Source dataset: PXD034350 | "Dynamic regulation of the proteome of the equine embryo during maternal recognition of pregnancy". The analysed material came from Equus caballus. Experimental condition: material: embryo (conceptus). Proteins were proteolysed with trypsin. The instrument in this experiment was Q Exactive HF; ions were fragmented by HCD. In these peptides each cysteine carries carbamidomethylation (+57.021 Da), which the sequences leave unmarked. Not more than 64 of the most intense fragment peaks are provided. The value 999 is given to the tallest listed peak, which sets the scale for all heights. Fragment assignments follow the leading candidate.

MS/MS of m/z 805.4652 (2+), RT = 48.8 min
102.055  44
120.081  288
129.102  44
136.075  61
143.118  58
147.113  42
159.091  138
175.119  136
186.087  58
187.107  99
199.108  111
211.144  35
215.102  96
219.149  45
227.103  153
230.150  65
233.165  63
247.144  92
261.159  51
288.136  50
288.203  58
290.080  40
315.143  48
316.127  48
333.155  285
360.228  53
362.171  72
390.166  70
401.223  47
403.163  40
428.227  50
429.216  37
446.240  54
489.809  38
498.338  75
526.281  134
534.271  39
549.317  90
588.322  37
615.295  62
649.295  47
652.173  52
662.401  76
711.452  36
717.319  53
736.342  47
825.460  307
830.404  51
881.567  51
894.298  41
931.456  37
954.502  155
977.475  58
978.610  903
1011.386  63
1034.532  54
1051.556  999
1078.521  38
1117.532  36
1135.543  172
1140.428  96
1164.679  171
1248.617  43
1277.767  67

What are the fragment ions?
120.08 Imm-F | 159.09 Imm-W | 175.12 y1 | 186.09 b2 | 288.20 y2 | 315.14 b3-H2O | 316.13 b3-NH3 | 333.16 b3 | 428.23 b4-H2O | 429.22 b4-NH3 | 446.24 b4 | 489.81 y9++ | 498.34 y4 | 615.30 b5-NH3 | 711.45 y6 | 978.61 y9 | 1164.68 y10 | 1277.77 y11

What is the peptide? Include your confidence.
QGFLWPGLNVPLLR 0.99